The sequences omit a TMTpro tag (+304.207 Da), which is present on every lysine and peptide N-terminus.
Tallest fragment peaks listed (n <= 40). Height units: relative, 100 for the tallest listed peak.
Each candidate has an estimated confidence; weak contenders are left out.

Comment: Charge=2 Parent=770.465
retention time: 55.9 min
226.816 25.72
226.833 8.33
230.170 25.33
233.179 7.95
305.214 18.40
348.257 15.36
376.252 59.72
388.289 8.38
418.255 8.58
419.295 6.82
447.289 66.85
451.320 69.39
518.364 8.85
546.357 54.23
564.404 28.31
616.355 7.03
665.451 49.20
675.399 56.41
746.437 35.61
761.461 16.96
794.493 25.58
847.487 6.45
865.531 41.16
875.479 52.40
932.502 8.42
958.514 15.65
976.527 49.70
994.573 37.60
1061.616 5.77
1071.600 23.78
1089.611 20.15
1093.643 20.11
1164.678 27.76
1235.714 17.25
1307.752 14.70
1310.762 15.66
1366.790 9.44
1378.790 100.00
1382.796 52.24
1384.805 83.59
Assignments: 451.32 y1, 447.29 b2, 376.25 b1, 675.40 b4, 546.36 b3, 875.48 b6, 976.53 b7, 665.45 y3, 865.53 y5, 994.57 y6, 746.44 b5, 564.40 y2, 1164.68 y8, 794.49 y4, 1071.60 b8-H2O, 1089.61 b8, 1093.64 y7, 305.21 intact tag, 761.46 parent-H2O²⁺, 958.51 b7-H2O, 348.26 a1, 518.36 a3, 419.30 a2, 847.49 a6, 1061.62 a8
First choice: AAVEAETLK (prob. 99%)
Formula: C56[13C]14H120N12[15N]4O21
Calculated mass: 1538.9165 Da
Intensity explained: 67%
Bond coverage: 8 of 8
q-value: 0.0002
Order taken from the database: none

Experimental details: The digesting enzyme was trypsin. Acquisition was done on Orbitrap Fusion Lumos.